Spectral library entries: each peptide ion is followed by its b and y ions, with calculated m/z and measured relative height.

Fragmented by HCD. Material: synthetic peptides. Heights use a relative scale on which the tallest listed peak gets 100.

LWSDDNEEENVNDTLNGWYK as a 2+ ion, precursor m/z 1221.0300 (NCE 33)
147.113	17	y1
300.171	59	b2
310.176	61	y2
496.255	23	y3
553.277	60	y4
617.257	5	b5
667.320	71	y5
731.299	4	b6
780.404	30	y6
860.342	13	b7
881.452	46	y7
996.479	31	y8
1110.521	100	y9
1209.590	34	y10
1323.633	31	y11
1452.675	22	y12
1581.718	6	y13

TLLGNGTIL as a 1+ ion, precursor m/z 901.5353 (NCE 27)
215.139	77	b2
245.186	23	y2
328.223	48	b3
385.245	33	b4
499.287	54	b5
517.298	17	y5
556.309	100	b6
574.320	58	y6
657.357	73	b7
687.404	90	y7
770.441	56	b8

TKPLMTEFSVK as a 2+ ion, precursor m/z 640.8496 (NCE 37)
147.113	24	y1
230.150	42	b2
246.181	9	y2
327.203	2	b3
333.213	19	y3
480.282	38	y4
526.278	21	y9^2
590.326	3	y10^2
609.324	14	y5
710.372	38	y6
841.412	83	y7
954.496	37	y8
1051.549	100	y9

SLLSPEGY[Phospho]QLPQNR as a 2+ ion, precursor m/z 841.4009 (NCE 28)
175.119	2	y1
201.123	24	b2
289.162	2	y2
314.207	14	b3
401.239	10	b4
417.220	1	y3
514.273	54	y4
592.758	2	y9^2
627.357	9	y5
641.285	100	y10^2
684.801	35	y11^2
741.343	4	y12^2
755.416	6	y6
998.445	4	y7
1055.467	18	y8
1168.529	4	b10
1184.510	3	y9
1281.562	43	y10
1368.594	14	y11
1481.678	2	y12

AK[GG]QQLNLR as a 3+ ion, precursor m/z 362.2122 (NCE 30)
175.119	48	y1
201.627	3	y3^2
221.624	6	b3^2
258.169	1	y4^2
285.653	1	b4^2
288.203	29	y2
314.182	18	b2
386.227	4	y6^2
402.246	100	y3
442.241	16	b3
515.330	45	y4
570.299	8	b4
643.389	13	y5
771.447	8	y6
910.510	1	b7

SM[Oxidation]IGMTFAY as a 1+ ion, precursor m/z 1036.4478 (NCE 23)
235.075	7	b2
253.118	2	y2
348.159	6	b3
400.187	3	y3
405.180	16	b4
501.234	9	y4
536.221	32	b5
632.275	7	y5
637.268	51	b6
689.296	13	y6
784.337	61	b7
802.380	37	y7
855.374	100	b8